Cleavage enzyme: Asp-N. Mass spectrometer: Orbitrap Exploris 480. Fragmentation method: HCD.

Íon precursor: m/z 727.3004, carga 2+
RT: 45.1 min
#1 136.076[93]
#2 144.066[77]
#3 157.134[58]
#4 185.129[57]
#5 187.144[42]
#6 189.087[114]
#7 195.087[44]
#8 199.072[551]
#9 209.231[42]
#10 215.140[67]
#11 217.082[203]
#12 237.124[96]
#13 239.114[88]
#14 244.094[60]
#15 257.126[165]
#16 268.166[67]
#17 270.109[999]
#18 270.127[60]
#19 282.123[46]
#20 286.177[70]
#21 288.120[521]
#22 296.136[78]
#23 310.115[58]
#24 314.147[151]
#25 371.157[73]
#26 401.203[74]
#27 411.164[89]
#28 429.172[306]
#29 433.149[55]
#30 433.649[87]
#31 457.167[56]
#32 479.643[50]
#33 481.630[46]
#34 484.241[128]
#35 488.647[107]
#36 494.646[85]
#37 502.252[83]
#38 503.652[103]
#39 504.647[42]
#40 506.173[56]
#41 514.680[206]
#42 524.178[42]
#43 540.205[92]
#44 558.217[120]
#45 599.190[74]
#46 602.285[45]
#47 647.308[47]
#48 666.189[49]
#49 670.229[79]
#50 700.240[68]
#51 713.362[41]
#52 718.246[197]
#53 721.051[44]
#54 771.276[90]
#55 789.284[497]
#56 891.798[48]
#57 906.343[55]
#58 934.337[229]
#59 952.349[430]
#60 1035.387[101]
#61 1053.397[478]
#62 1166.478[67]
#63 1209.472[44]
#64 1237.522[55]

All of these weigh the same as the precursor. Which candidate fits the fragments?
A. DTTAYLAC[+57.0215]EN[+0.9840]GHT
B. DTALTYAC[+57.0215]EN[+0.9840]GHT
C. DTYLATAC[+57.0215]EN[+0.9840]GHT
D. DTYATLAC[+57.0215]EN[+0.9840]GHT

Pick B, DTALTYAC[+57.0215]EN[+0.9840]GHT. Matched b and y ions by option: 8 for A, 14 for B, 8 for C and 8 for D.

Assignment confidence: 99%
Peak assignments:
136.076: immonium Y
157.134: int. AL-CO
185.129: int. AL
187.144: int. LT-CO
189.087: a2
195.087: int. GH
199.072: b2-H2O
215.140: int. LT
217.082: b2
239.114: y2-H2O
257.126: y2
268.166: int. TAL-H2O
270.109: b3-H2O
286.177: int. TAL
288.120: b3
296.136: y3-H2O
310.115: int. N[+0.9840]GH
314.147: y3
401.203: b4
411.164: y4-H2O
429.172: y4
484.241: b5-H2O
502.252: b5
524.178: int. YAC[+57.0215]E
540.205: y5-H2O
558.217: y5
647.308: b6-H2O
700.240: y6-H2O
718.246: y6
771.276: y7-H2O
789.284: y7
934.337: y8-H2O
952.349: y8
1035.387: y9-H2O
1053.397: y9
1166.478: y10
1237.522: y11